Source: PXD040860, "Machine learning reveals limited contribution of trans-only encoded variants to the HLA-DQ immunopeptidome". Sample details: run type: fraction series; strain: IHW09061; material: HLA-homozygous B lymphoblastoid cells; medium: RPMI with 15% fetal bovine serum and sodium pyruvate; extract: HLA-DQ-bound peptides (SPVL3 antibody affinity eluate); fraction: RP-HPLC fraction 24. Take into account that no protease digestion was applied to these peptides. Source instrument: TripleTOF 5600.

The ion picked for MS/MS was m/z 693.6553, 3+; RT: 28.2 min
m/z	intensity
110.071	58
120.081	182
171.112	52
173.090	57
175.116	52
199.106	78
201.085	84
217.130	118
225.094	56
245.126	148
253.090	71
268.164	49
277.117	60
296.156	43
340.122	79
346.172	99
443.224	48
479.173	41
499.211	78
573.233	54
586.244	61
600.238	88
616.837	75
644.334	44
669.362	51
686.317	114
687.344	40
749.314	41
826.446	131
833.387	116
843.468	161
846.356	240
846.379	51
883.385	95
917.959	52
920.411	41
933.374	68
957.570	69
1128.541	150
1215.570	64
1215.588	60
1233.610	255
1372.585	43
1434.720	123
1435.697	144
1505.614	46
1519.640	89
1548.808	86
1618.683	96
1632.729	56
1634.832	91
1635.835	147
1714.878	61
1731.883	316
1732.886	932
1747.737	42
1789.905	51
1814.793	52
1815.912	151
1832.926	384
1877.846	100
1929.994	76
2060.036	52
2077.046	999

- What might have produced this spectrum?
  1. EAIFLRDWDSPYSHDLD, probability 0.99

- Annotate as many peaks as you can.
  110.07 imm. H; 120.08 imm. F; 173.09 a2; 201.09 b2; 296.16 b3-H2O; 340.12 int SHD; 443.22 b4-H2O; 499.21 y4; 573.23 int RDWD; 586.24 y5; 600.24 int PYSHD; 749.31 y6; 846.36 y7; 883.39 y14++; 933.37 y8; 1128.54 b9-H2O; 1215.59 b10-H2O; 1505.61 y12; 1618.68 y13; 1747.74 y14-H2O; 1814.79 b15-H2O

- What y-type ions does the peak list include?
  y4, y5, y6, y7, y8, y12, y13 and y14.